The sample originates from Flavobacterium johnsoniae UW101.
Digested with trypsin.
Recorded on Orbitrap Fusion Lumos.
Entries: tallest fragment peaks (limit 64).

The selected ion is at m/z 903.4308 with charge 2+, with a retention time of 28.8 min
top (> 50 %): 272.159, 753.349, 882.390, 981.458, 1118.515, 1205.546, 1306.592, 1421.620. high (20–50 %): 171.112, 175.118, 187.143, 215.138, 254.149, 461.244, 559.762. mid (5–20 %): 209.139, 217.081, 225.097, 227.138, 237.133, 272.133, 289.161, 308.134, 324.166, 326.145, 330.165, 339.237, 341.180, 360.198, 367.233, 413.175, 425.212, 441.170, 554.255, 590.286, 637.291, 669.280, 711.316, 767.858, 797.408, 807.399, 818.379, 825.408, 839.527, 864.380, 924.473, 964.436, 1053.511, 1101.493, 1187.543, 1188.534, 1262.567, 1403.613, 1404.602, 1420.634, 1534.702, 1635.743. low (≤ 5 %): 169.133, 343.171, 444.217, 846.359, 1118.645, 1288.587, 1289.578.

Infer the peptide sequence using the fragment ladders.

Precursor neutral mass is 1804.847 Da (m/z 903.4308, charge state 2+).

y series, C-terminal end first, starting from the mass of water plus a proton (19.018):
y1 175.118: +156.100 = R
y2 289.161: +114.043 = N
y3 360.198: +71.037 = A
y4 461.244: +101.046 = T
y5 590.286: +129.042 = E
y6 753.349: +163.063 = Y
y7 882.390: +129.041 = E
y8 981.458: +99.068 = V
y9 1118.515: +137.057 = H
y10 1205.546: +87.031 = S
y11 1306.592: +101.046 = T
y12 1421.620: +115.028 = possibly D
y13 1534.702: +113.082 = L/I
y14 1635.743: +101.041 = T
Beyond the last y ion, up to the whole peptide (MH+): 170.11 = a gap consistent with A + V, or G + L/I

b ladder, read from the N-terminal end, beginning with a proton (1.007):
b2 171.112: +170.105 = a gap consistent with A + V, or G + L/I
b3 272.159: +101.047 = T
b(n) 825.408: +553.249 = an unassigned stretch
b(n) 924.473: +99.065 = V
b(n) 1053.511: +129.038 = E

Combined: [gap 170.105]TL[gap 115.028]TSHVEYETANR. These steps give only the mass of each gap. Any L could be I.

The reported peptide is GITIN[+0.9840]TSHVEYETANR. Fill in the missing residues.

GI weighs 170.106, for the gap of 170.105.
N[+0.9840] weighs 115.027, for the gap of 115.028.
Its calculated mass is 1804.859 Da, and the precursor gives 1804.847.

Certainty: 99%
Fragment annotation:
y(7) 882.39
y(8) 981.46
y(12) 1421.62
y(10) 1205.55
y(9) 1118.52
b(3) 272.16
y(11) 1306.59
y(6) 753.35
b(3)-H2O 254.15
y(4) 461.24
b(2) 171.11
internal-IT-CO 187.14
y(9)++ 559.76
y(1) 175.12
internal-IT 215.14
y(5) 590.29
y(12)-NH3 1404.60
y(12)-H2O 1403.61
y(7)-H2O 864.38
internal-TIN[+0.9840] 330.17
y(13) 1534.70
y(14)++ 818.38
a(8) 797.41
b(8) 825.41
internal-HV-CO 209.14
internal-SH 225.10
internal-TSH 326.15
y(2)-NH3 272.13
y(14) 1635.74
b(4)-H2O 367.23
y(12)++ 711.32
y(3) 360.20
internal-HV 237.13
y(13)++ 767.86
y(2) 289.16
b(9) 924.47
internal-TSHV 425.21
internal-N[+0.9840]TSH 441.17
y(8)-NH3 964.44
b(8)-H2O 807.40
b(10) 1053.51
internal-N[+0.9840]T 217.08
internal-TSH-H2O 308.13
y(9)-NH3 1101.49
internal-SHV 324.17
y(10)-H2O 1187.54
y(11)-NH3 1289.58
y(11)-H2O 1288.59
y(4)-NH3 444.22
y(3)-NH3 343.17